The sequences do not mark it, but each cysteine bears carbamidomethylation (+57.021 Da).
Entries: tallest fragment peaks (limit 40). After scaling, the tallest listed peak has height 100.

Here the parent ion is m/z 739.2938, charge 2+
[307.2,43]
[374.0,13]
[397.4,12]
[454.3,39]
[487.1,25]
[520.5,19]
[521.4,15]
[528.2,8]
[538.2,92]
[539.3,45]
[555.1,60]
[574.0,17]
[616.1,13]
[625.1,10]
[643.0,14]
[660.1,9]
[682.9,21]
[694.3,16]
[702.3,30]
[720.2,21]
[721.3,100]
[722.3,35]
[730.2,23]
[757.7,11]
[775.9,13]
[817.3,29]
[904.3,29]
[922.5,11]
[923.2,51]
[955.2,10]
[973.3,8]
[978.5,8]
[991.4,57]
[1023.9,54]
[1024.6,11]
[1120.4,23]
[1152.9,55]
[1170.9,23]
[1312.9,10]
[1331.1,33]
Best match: (+42.01)-ADEESSDFTFCK, 0.99
Chemical formula: C62H88N14O26S
Theoretical neutral mass: 1476.5715 Da
Explained intensity: 43%
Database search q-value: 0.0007
Protein: Flavohemoprotein b5/b5R-like (Os07g0232200, B9FWA5)
Measured neutral mass: 1476.573 Da
Residues whose order the peaks leave open: C11-K12
Ion assignments: 307.2: y2, 454.3: y3, 487.1: b4, 555.1: y4, 574.0: b5, 625.1: y10(2+), 643.0: b6-18, 682.9: y11(2+), 702.3: y5, 730.2: p-18(2+), 817.3: y6, 904.3: y7, 923.2: b8, 973.3: y8-18, 991.4: y8, 1120.4: y9

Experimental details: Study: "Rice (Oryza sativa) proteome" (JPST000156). This one is from Oryza sativa. Experimental condition: material: undifferentiated cultured cells; extract: tryptic digest; fraction: SCX flow-through. enzyme=trypsin. Fragmentation: CID; instrument: LTQ Orbitrap. The fragment scans are low resolution (about ±0.5 m/z).